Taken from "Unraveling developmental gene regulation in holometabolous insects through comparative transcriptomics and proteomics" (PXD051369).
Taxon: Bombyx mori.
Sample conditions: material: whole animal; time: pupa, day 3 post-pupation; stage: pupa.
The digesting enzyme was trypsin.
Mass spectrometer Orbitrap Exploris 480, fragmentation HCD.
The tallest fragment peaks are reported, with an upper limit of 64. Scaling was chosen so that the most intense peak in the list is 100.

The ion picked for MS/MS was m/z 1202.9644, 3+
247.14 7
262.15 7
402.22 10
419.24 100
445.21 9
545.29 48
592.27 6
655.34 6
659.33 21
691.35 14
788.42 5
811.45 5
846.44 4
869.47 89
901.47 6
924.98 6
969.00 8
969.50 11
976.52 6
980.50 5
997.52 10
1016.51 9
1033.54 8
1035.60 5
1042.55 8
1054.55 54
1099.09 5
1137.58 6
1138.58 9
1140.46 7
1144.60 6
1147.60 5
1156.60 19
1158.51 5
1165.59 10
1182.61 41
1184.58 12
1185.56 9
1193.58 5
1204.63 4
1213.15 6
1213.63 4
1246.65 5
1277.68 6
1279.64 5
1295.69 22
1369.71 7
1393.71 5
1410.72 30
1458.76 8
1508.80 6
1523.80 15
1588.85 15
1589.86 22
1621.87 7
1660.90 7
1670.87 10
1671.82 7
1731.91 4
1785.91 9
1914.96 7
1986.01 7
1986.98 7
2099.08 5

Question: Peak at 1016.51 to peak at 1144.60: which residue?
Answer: The distance between the peaks is 128.09, which fits the residue mass of lysine (K), 128.09.

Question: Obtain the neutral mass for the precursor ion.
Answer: M = (m/z − 1.00728) × 3 = 3605.871 Da.

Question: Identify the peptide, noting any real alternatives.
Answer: VFN[+0.9840]GSGKPIDKGPPILAEDFLDIQGQPINPWSR [0.90]

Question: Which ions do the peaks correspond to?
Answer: 262.15 [y2], 545.29 [y4], 659.33 [y5], 869.47 [y7], 997.52 [y8], 1054.55 [y9], 1182.61 [y10], 1295.69 [y11], 1410.72 [y12], 1523.80 [y13], 1670.87 [y14], 1785.91 [y15], 1914.96 [y16], 2099.08 [y18], 1458.76 [y26(2+)], 247.14 [b2], 691.35 [b7], 901.47 [b9], 1016.51 [b10], 1144.60 [b11], 1508.80 [b15], 1621.87 [b16], 811.45 [b16(2+)], 969.00 [b19(2+)], 1042.55 [b20(2+)], 1099.09 [b21(2+)], 1156.60 [b22(2+)], 1213.15 [b23(2+)], 1369.71 [b26(2+)], 980.50 [y8-NH3], 1165.59 [y10-NH3], 1277.68 [y11-H2O], 1393.71 [y12-NH3], 1184.58 [b12-NH3], 1033.54 [b20-H2O(2+)], 1147.60 [b22-H2O(2+)], 1204.63 [b23-NH3(2+)], 969.50 [b19(2+) isotope]

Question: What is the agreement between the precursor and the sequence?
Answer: Taking 1202.9579 as the calculated m/z, the error equals +5.4 ppm.